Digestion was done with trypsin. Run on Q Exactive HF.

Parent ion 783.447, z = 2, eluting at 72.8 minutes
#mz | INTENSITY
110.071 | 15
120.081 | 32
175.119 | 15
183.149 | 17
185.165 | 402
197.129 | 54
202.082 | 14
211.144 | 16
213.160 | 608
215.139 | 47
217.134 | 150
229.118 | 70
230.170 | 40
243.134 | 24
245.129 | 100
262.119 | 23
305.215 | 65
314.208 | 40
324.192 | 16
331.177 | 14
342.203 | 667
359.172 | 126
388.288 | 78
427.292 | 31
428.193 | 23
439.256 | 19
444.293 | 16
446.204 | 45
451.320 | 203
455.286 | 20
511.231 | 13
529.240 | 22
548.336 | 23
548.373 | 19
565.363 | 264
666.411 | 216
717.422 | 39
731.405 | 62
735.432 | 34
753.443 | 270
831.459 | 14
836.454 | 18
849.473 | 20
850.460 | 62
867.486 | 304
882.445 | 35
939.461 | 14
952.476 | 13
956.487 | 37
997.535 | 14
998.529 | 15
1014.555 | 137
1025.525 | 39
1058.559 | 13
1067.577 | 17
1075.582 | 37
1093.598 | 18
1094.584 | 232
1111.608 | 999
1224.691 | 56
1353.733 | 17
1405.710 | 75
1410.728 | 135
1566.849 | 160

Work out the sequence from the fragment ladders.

Precursor m/z = 783.447, charge = 2+, neutral mass = 1564.879 Da.

In the y series, reading runs from the C-terminus and begins at water plus a proton (19.018):
y1 451.320: +432.302 = K(+304.21)
y2 565.363: +114.043 = N
y3 666.411: +101.048 = T
y4 753.443: +87.032 = S
y5 867.486: +114.043 = N
y6 1014.555: +147.069 = F
y7 1111.608: +97.053 = P
y8 1224.691: +113.083 = L/I
y9 1353.733: +129.042 = E
Difference between MH+ and the last y ion: 212.15 = a gap, perhaps L/I + V

The b series goes from the N-terminus, and its starting value is a proton (1.007):
b2 213.160: +212.153 = a gap, perhaps L/I + V
b3 342.203: +129.043 = E
b4 455.286: +113.083 = L/I

Result: [212.153]ELPFNSTNK(tmtpro), incomplete where a mass is shown. L = Leu or Ile.

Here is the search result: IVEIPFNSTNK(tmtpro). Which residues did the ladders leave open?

Gap 212.153 -> IV (212.152)
The whole peptide comes to 1564.879 Da, against 1564.879 measured.

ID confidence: 99%
Fragment matches:
m/z 451.320: y(1)
m/z 565.363: y(2)
m/z 666.411: y(3)
m/z 753.443: y(4)
m/z 867.486: y(5)
m/z 1014.555: y(6)
m/z 1111.608: y(7)
m/z 1224.691: y(8)
m/z 1353.733: y(9)
m/z 213.160: b(2)
m/z 342.203: b(3)
m/z 455.286: b(4)
m/z 548.336: y(2)-NH3
m/z 735.432: y(4)-H2O
m/z 849.473: y(5)-H2O
m/z 850.460: y(5)-NH3
m/z 997.535: y(6)-NH3
m/z 1093.598: y(7)-H2O
m/z 1094.584: y(7)-NH3
m/z 324.192: b(3)-H2O
m/z 185.165: a(2)
m/z 314.208: a(3)
m/z 427.292: a(4)
m/z 183.149: internal-IP-CO
m/z 202.082: internal-NS
m/z 211.144: internal-IP
m/z 215.139: internal-EI-CO
m/z 217.134: internal-PF-CO
m/z 229.118: internal-VE
m/z 243.134: internal-EI
m/z 245.129: internal-PF
m/z 262.119: internal-FN
m/z 359.172: internal-PFN
m/z 439.256: internal-VEIP
m/z 446.204: internal-PFNS
m/z 120.081: Imm-F
m/z 305.215: cleaved tag
m/z 998.529: y(6)-NH3 M+1